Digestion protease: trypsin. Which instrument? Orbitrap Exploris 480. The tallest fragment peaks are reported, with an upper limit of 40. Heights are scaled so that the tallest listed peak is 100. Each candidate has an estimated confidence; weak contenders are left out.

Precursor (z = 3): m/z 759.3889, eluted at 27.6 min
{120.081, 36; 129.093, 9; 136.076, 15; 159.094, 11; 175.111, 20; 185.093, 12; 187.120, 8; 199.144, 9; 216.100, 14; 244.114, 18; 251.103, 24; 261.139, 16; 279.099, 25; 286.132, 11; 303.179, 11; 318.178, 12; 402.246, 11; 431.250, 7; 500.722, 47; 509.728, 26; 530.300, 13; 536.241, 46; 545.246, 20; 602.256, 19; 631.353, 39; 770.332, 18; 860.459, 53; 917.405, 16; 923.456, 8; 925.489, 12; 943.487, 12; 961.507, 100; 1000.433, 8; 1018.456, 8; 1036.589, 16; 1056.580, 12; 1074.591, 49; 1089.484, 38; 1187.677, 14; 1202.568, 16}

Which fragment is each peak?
[(303.18, "y2 +QR"), (402.25, "y3 +V"), (530.30, "y4 +Q"), (631.35, "y5 +T"), (860.46, "y7 +TQ"), (961.51, "y8 +T"), (1074.59, "y9 +L"), (1187.68, "y10 +L"), (244.11, "b4^2"), (770.33, "b7 +DPA"), (917.41, "b8 +F"), (1018.46, "b9 +T"), (509.73, "b9^2"), (1089.48, "b10 +A"), (545.25, "b10^2"), (1202.57, "b11 +L"), (1056.58, "y9-H2O"), (1000.43, "b9-H2O"), (500.72, "b9-H2O^2"), (536.24, "b10-H2O^2"), (216.10, "a2"), (120.08, "F immonium")]

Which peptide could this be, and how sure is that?
NEDKDPAFTALLTTQTQVQR 0.99